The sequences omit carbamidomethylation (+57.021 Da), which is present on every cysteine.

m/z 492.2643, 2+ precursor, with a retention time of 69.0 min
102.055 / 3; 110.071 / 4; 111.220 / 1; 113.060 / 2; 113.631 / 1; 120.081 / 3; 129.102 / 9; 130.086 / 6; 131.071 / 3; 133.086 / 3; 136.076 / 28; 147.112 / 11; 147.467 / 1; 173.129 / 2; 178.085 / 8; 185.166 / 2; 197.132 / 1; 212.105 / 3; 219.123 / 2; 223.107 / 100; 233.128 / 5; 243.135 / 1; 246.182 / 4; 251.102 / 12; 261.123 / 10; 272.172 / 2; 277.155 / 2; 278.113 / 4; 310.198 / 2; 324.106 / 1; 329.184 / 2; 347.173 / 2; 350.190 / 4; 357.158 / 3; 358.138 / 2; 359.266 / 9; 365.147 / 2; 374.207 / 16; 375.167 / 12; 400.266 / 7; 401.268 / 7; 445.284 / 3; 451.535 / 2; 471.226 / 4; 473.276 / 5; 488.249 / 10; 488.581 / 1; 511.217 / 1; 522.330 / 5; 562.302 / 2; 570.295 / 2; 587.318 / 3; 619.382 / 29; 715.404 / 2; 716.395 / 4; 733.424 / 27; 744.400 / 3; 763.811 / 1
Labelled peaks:
147.112	y1
246.182	y2
359.266	y3
522.330	y4
619.382	y5
310.198	y5^2
733.424	y6
251.102	b2
365.147	b3
129.102	y1-H2O
130.086	y1-NH3
716.395	y6-NH3
223.107	a2
212.105	NP internal
233.128	PY-CO internal
261.123	PY internal
277.155	YL internal
278.113	YN internal
374.207	PYL internal
375.167	YNP internal
473.276	PYLV internal
488.249	NPYL internal
136.076	imm. Y
ID: SYNPYLVK
Conf.: 0.99
Chemical formula: C47H70N10O13
Precursor mass error: +1.7 ppm
Matched intensity: 77%
Cleavages seen: 6 of 7
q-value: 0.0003
Species: Saccharomyces cerevisiae
Stretches of unproven order: S1-Y2

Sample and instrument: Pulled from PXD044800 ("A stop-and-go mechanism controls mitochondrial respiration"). The biological material was derived from Saccharomyces cerevisiae. The study asks how assembly of respiratory complex IV and ATP synthase (complex V) is coordinated in yeast mitochondria, identifying the protein Mra1 as a brake on complex IV assembly. Mitochondria from wild-type and knockout yeast were analysed by complexome profiling (blue-native gel slices) and by differential label-free proteomics of triplicate mitochondrial preparations. The sample: material: mitochondria. Digest: trypsin. Spectra from Orbitrap Exploris 480.